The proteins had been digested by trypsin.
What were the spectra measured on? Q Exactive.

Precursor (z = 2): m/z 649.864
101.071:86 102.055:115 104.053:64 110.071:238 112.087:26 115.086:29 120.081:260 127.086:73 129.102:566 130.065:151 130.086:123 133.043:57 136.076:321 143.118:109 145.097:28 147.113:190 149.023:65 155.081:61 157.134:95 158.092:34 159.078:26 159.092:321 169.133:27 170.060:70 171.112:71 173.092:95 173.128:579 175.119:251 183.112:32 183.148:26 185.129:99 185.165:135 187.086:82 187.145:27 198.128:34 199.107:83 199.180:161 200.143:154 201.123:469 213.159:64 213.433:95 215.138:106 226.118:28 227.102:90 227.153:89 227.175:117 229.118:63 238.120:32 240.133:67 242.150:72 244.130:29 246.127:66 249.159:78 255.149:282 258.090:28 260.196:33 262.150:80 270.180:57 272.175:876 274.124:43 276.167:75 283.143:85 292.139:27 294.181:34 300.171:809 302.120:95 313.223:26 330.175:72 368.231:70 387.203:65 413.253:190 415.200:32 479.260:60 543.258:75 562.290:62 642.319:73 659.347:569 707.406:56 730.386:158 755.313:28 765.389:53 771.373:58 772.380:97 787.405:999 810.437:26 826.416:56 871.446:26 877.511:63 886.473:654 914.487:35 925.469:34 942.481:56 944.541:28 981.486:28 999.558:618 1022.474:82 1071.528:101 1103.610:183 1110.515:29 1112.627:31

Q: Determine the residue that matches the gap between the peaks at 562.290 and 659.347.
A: The separation is 97.057, consistent with proline (P) at residue mass 97.053.

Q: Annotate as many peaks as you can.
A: 101.071 is immonium Q, 112.087 is immonium R-NH3, 158.092 is y1-NH3, 159.078 is SA internal, 159.092 is immonium W, 175.119 is y1, 185.165 is LV-CO internal, 199.180 is LL-CO internal, 213.159 is LV internal, 226.118 is GAP internal, 227.175 is LL internal, 270.180 is LVG internal, 272.175 is a2, 276.167 is y2, 300.171 is b2, 330.175 is y6 2+, 387.203 is y3-NH3, 413.253 is b3, 562.290 is y5, 642.319 is y6-NH3, 659.347 is y6, 730.386 is y7, 787.405 is y8, 886.473 is y9, 999.558 is y10

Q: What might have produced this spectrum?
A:
#1 WLLVGAPSAQTR (99%)

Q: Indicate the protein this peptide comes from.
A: Uncharacterized protein (DPMN_194590, A0A9D3Y6N1), residues 86 to 97.

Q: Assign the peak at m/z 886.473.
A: The peak at m/z 886.473 is assigned to y9, which represents the last 9 residues (VGAPSAQTR), charge 1+.